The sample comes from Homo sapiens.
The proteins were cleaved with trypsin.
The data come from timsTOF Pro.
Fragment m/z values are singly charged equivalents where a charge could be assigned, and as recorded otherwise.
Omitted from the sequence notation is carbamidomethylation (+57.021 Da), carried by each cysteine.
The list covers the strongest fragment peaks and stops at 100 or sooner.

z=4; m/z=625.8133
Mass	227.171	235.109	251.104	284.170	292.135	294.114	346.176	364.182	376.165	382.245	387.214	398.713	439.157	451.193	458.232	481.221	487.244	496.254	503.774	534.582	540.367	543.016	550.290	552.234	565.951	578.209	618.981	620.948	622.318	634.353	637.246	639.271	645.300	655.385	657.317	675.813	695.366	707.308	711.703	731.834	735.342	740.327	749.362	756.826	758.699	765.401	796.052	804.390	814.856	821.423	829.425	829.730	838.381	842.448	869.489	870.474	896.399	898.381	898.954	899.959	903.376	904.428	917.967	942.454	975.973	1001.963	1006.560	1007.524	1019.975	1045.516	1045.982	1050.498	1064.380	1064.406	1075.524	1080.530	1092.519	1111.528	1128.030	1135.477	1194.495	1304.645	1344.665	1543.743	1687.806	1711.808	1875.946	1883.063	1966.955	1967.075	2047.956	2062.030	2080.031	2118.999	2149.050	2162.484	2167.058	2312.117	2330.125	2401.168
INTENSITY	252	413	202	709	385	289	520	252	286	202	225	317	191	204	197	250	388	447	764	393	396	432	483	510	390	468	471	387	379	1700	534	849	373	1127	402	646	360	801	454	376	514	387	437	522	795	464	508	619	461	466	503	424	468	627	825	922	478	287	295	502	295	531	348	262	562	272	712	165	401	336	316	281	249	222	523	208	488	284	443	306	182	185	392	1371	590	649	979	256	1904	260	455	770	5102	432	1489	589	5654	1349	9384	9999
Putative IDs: {"VAYSLN(deam)GHEFDFIHDVN(deam)KKHK": "75%"}
Peak identities: 284.170 = y_2, 540.367 = y_4, 655.385 = y_5, 869.489 = y_7, 1006.560 = y_8, 503.774 = y_8^2, 829.425 = y_13^2, 1966.955 = y_16, 2080.031 = y_17, 2167.058 = y_18, 2330.125 = y_19, 2401.168 = y_20, 2062.030 = y_17-H2O, 2149.050 = y_18-H2O, 1075.524 = y_18-NH3^2, 2312.117 = y_19-H2O, 235.109 = int(AY), 251.104 = int(YS), 439.157 = int(N(deam)GHE)